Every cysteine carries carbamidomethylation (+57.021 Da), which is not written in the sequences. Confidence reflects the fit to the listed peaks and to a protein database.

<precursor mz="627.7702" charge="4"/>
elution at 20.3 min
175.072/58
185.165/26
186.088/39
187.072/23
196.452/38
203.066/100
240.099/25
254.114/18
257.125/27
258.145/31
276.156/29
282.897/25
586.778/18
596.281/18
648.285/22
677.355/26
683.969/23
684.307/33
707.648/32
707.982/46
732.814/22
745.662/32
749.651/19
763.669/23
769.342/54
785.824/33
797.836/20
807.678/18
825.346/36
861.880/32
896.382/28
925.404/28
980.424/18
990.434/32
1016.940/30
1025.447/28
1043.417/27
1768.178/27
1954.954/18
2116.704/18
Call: SDANAAEQKEERDADETNEEEK (fairly confident, 90%)
PTMs: none
Calculated mass: 2507.0532 Da
Explained intensity: 56%
Cleavages seen: 9 of 21
Protein match: THUMP domain-containing protein 1 (THUMPD1, A0A671TQC2)
Protein's organism: Sparus aurata
Observed mass: 2507.052 Da
Assignments:
175.072/58 <a2>
185.165/26 <?>
186.088/39 <internal-AN>
187.072/23 <internal-DA>
196.452/38 <?>
203.066/100 <b2>
240.099/25 <?>
254.114/18 <?>
257.125/27 <internal-ANA>
258.145/31 <y2-H2O>
276.156/29 <y2>
282.897/25 <?>
586.778/18 <?>
596.281/18 <?>
648.285/22 <y5>
677.355/26 <?>
683.969/23 <y17+++>
684.307/33 <y17+++ iso1>
707.648/32 <y18+++>
707.982/46 <y18+++ iso1>
732.814/22 <y12++>
745.662/32 <y19+++>
749.651/19 <?>
763.669/23 <?>
769.342/54 <y20+++>
785.824/33 <?>
797.836/20 <?>
807.678/18 <y21+++>
825.346/36 <?>
861.880/32 <?>
896.382/28 <?>
925.404/28 <y15++>
980.424/18 <?>
990.434/32 <?>
1016.940/30 <y17-NH3++>
1025.447/28 <y17++>
1043.417/27 <?>
1768.178/27 <?>
1954.954/18 <?>
2116.704/18 <?>

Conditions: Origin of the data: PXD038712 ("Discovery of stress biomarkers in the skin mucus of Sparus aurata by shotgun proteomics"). Species sampled: Sparus aurata. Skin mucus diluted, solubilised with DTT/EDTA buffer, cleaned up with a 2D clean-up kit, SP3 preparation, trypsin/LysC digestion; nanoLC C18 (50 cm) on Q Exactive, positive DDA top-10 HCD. Conditions of this sample: material: skin mucus; treatment: hypoxia. The peptides result from digestion with trypsin. Spectra from Q Exactive.